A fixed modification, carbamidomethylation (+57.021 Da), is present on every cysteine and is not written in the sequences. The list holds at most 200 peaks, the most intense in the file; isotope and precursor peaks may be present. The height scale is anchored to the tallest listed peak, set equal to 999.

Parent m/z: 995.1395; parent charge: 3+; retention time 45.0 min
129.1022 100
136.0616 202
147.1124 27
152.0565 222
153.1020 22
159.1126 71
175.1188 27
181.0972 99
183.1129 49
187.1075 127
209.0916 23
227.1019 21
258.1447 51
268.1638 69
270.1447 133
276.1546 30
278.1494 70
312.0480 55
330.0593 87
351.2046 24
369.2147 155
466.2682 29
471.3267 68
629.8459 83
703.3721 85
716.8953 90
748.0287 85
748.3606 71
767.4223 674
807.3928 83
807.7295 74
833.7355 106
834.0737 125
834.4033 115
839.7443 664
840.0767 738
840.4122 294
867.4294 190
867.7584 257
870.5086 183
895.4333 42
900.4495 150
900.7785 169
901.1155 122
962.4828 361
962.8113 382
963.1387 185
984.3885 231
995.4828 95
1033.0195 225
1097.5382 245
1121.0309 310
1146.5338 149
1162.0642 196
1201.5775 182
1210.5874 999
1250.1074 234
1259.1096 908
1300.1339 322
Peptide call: VSVT(ph)PPEESQNSDTPPRPDRLPLDEK
Confidence: 85%
PTMs: phosphorylation on T4 | Calculated mass: 2982.3972 Da | Share of listed intensity explained: 50% | Backbone bonds with an ion: 11 of 25 | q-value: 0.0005 | Protein: Tyrosine-protein phosphatase non-receptor type 12 (PTPN12, Q05209) | Location: 506-531 | Measured neutral mass: 2982.397 Da
Peak assignments: 147.1124 y1 | 276.1546 y2 | 870.5086 y7 | 716.8953 y12(2+) | 767.4223 y13(2+) | 1033.0195 y18(2+) | 1097.5382 y19(2+) | 1162.0642 y20(2+) | 1210.5874 y21(2+) | 1259.1096 y22(2+) | 187.1075 b2 | 129.1022 y1-H2O | 258.1447 y2-H2O | 1201.5775 y21-H2O(2+) | 1250.1074 y22-H2O(2+) | 268.1638 b3-H2O | 369.2147 b4-H3PO4 | 466.2682 b5-H3PO4 | 159.1126 a2 | 962.4828 precursor-H3PO4(3+) | 209.0916 internal PE-H2O | 227.1019 internal PE | 962.8113 precursor-H3PO4(3+) M+1 | 963.1387 precursor-H3PO4(3+) M+2

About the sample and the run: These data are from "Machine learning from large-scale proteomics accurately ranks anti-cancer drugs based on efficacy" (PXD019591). The sample was obtained from Homo sapiens. The proteins had been digested by trypsin. Mass spectrometer: Q Exactive Plus.